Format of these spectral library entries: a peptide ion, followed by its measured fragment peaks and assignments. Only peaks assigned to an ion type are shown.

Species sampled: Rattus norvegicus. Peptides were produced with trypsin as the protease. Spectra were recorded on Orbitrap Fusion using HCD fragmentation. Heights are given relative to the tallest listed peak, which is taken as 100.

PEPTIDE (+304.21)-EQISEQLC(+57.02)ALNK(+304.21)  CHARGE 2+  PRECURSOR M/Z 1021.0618
217.082:6 (int(SE))
274.122:7 (int(LC(+57.02)))
305.214:70 (cleaved tag)
345.159:10 (int(LC(+57.02)A))
406.262:21 (a1)
434.257:100 (b1)
451.320:89 (y1)
534.322:18 (a2)
562.315:96 (b2)
565.363:68 (y2)
647.404:18 (a3)
675.399:52 (b3)
678.447:36 (y3)
749.484:41 (y4)
762.431:30 (b4)
891.474:26 (b5)
909.512:24 (y5)
1012.556:13 (precursor-NH3 2+)
1104.619:12 (a7)
1132.614:27 (b7)
1150.653:13 (y7)
1264.650:11 (a8)
1292.649:18 (b8)
1363.687:18 (b9)
1366.729:25 (y9)
1476.764:13 (b10)
Estimated confidence: 99%

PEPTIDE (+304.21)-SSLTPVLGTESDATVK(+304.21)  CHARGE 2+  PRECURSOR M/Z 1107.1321
305.214:28 (cleaved tag)
392.247:19 (b1)
451.320:100 (y1)
479.277:36 (b2)
550.387:34 (y2)
564.369:21 (a3)
592.362:63 (b3)
651.435:40 (y3)
693.409:90 (b4)
722.472:36 (y4)
889.529:29 (b6)
924.529:22 (y6)
1002.612:18 (b7)
1211.645:18 (y9)
1520.846:16 (y12)
Estimated confidence: 99%